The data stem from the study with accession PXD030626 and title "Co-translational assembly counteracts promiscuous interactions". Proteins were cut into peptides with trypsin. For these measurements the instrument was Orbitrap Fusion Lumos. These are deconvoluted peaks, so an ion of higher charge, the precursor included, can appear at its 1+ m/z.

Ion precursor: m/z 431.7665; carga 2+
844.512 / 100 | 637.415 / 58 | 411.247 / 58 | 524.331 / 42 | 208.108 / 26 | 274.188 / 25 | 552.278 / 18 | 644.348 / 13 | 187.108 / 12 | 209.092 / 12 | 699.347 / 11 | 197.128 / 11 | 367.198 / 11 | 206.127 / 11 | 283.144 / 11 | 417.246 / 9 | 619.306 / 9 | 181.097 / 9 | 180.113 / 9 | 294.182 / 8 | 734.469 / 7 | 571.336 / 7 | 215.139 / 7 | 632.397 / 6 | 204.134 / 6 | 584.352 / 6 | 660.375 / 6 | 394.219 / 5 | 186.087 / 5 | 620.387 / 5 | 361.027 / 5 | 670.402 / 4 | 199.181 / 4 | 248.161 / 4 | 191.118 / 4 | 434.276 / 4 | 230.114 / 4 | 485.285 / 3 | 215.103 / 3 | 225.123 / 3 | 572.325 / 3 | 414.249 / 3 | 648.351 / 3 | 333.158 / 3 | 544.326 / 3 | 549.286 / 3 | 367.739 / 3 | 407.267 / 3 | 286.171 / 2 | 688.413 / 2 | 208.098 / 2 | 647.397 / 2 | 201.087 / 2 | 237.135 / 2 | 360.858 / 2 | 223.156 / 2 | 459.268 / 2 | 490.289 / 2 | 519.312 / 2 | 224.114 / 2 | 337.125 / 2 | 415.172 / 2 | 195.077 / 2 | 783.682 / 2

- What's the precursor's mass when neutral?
  Subtract 1.00728 from the m/z and multiply the result by 2: 861.518 Da.

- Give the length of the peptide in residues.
  Residues: 7.

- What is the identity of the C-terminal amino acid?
  Arginine (R)

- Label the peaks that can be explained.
  274.188 y(2) +VR; 411.247 y(3) +H; 524.331 y(4) +L; 637.415 y(5) +L; 734.469 y(6) +P; 367.739 y(6)^2; 688.413 b(6); 394.219 y(3)-NH3; 620.387 y(5)-NH3; 208.108 b(2)-H2O; 209.092 b(2)-NH3; 434.276 b(4)-H2O; 571.336 b(5)-H2O; 572.325 b(5)-NH3; 286.171 b(5)-H2O^2; 670.402 b(6)-H2O; 237.135 internal-HV

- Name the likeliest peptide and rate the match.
  QPLLHVR [99%]